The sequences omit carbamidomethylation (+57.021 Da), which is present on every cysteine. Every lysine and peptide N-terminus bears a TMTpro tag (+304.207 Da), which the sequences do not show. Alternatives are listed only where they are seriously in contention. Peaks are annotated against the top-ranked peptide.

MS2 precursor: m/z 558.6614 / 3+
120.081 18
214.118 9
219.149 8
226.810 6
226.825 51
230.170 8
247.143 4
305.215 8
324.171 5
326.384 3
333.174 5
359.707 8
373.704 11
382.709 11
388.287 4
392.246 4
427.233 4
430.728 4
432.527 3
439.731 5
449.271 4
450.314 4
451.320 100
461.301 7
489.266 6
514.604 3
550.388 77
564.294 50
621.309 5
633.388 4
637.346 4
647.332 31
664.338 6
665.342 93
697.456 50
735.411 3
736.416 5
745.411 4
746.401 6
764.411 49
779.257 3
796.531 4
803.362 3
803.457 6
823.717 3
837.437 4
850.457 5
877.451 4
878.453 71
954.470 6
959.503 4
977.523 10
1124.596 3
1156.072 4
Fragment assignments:
y1 +K	451.320
y2 +V	550.388
y3 +F	697.456
y4 +V	796.531
b1 +S	392.246
b2 +G	449.271
b3 +D	564.294
b4 +T	665.342
b5 +V	764.411
b6 +N	878.453
b7 +V	977.523
b8 +F	1124.596
b4-H2O	647.332
b5-H2O	746.401
b7-H2O	959.503
a4	637.346
a5	736.416
a6	850.457
internal VN	214.118
internal VF-CO	219.149
internal VF	247.143
imm F	120.081
cleaved tag	305.215
Rank 1: SGDTVNVFVK, probability 0.99
Formula: C63[13C]14H126N14[15N]4O22 | Calculated mass: 1672.9645 Da | Precursor mass error: -1.3 ppm | Bonds covered: 9 of 9 | Taxon: Bdellovibrio bacteriovorus | Observed mass: 1672.962 Da | Cleavage: one end was not made by the enzyme

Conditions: The protease here was trypsin. The instrument used was Orbitrap Fusion Lumos.